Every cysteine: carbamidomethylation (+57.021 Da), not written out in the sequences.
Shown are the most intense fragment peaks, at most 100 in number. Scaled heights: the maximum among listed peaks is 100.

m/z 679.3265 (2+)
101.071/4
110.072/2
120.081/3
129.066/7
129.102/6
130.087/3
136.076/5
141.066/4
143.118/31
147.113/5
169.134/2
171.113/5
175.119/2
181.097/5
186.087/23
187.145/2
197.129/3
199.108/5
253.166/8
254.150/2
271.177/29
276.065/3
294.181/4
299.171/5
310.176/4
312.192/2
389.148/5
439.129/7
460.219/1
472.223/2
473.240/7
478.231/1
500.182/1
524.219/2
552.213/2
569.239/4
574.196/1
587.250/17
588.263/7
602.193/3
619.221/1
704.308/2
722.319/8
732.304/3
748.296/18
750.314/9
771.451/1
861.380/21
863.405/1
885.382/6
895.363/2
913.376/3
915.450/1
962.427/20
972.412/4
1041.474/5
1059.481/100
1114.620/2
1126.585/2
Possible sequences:
1. GAGIPTLCDYYK (prob. 99%)
Formula: C61H92N14O19S
Intensity explained: 83%
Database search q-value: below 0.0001
Precursor neutral mass: 1356.638 Da
Fragment annotation:
mz,ion
1059.481,y8
143.118,internal-GI-28
271.177,a4
186.087,b3
861.380,y6
962.427,y7
748.296,y5
587.250,internal-PTLCD
750.314,internal-PTLCDY
473.240,y3
588.263,y4
439.129,internal-CDY
129.066,b2
129.102,y1-18
136.076,imm Y
199.108,internal-PT
1041.474,y8-18
389.148,internal-LCD
299.171,b4
171.113,internal-GI
147.113,y1
181.097,internal-PT-18
310.176,y2
294.181,internal-IPT-18
101.071,a2
276.065,internal-CD
602.193,internal-CDYY
130.087,y1-17
312.192,internal-IPT
472.223,internal-PTLC
552.213,internal-LCDY

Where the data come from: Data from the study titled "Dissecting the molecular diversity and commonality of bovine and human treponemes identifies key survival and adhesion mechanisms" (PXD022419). Sample details: organism: Treponema phagedenis; material: cell pellet. The enzyme used for digestion was trypsin. MS/MS acquired on Q Exactive.